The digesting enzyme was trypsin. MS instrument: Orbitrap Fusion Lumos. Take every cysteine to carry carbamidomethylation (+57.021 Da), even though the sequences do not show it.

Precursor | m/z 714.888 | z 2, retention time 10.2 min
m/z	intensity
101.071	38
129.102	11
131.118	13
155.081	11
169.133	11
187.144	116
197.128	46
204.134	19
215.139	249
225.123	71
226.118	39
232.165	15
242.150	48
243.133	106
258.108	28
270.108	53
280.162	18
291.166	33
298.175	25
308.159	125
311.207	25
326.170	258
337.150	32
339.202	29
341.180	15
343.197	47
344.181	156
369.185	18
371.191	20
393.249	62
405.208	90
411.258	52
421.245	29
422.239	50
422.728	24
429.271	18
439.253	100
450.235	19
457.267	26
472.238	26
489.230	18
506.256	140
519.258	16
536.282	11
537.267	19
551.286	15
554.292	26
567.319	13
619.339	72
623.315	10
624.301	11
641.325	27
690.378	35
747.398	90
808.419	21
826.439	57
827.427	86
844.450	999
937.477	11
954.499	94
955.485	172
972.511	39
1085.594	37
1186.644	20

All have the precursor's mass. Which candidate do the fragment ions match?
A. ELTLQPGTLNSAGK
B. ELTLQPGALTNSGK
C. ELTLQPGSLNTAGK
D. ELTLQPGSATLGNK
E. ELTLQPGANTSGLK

B, that is, ELTLQPGALTNSGK. Series b and y, matched ions: 11 for A, 15 for B, 12 for C, 11 for D and 11 for E.

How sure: confident, 99%
Peak identities: 844.450: y9+ | 326.170: b3-H2O+ | 215.139: a2+ | 955.485: y10-NH3+ | 344.181: b3+ | 506.256: y5+ | 243.133: b2+ | 439.253: b4-H2O+ | 954.499: y10-H2O+ | 405.208: y4+ | 747.398: y8+ | 827.427: y9-NH3+ | 619.339: y6+ | 225.123: b2-H2O+ | 826.439: y9-H2O+ | 242.150: int(LQ) | 343.197: int(TLQ) | 972.511: y10+ | 226.118: int(QP) | 101.071: imm. Q | 1085.594: y11+ | 690.378: y7+ | 291.166: y3+ | 339.202: int(LQP) | 457.267: b4+ | 554.292: int(PGALTN) | 422.728: y9++ | 1186.644: y12+ | 204.134: y2+ | 429.271: a4+ | 489.230: y5-NH3+ | 155.081: int(PG) | 129.102: y1-H2O+